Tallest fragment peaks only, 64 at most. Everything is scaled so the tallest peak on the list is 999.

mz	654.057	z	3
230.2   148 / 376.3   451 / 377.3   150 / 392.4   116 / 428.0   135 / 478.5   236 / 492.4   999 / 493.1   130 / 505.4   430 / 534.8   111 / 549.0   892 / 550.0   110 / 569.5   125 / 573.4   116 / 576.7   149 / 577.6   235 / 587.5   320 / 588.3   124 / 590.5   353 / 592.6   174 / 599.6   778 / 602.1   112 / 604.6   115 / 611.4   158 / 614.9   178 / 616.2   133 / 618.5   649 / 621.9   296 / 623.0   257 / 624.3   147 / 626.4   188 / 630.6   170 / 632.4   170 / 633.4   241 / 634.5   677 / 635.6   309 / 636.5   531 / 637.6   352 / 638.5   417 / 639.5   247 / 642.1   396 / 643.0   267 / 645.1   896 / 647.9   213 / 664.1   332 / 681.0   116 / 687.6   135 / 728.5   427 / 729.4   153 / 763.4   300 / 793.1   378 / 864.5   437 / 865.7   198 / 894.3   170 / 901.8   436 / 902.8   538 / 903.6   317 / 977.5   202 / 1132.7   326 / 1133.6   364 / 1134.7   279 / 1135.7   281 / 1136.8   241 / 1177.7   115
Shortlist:
1. [TMT6plex]-K[TMT6plex]PVAELTEEEK[TMT6plex] [99%]
Modified residues: a TMT 6/10/11-plex tag on the N-terminus, a TMT 6/10/11-plex tag on K1 and a TMT 6/10/11-plex tag on K11
Intensity explained: 42%
Cleavages seen: 9 of 10
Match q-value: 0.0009
Residues the ladder does not order: P2-V3
Annotated peaks:
y1	376.3
y2	505.4
y3	634.5
y4	763.4
y5	864.5
y6	977.5
y8	1177.7
y10²⁺	687.6
b1	587.5
b3²⁺	392.4
b4²⁺	428.0
b5²⁺	492.4
b6²⁺	549.0
b7²⁺	599.6
b8²⁺	664.1
b9²⁺	728.5
b10²⁺	793.1
b7-H2O²⁺	590.5
y1 13C	377.3
y3 13C	635.6
y5 13C	865.7

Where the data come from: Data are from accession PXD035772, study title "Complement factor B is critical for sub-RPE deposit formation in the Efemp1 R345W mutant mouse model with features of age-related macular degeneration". The sample material stems from Mus musculus. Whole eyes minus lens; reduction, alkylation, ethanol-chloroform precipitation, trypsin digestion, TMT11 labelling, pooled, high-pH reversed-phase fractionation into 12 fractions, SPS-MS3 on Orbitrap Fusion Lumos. Proteins were cut into peptides with trypsin. Instrument: Orbitrap Fusion Lumos; fragmentation: CID. Fragments were measured at unit resolution, so match them within 0.5 m/z.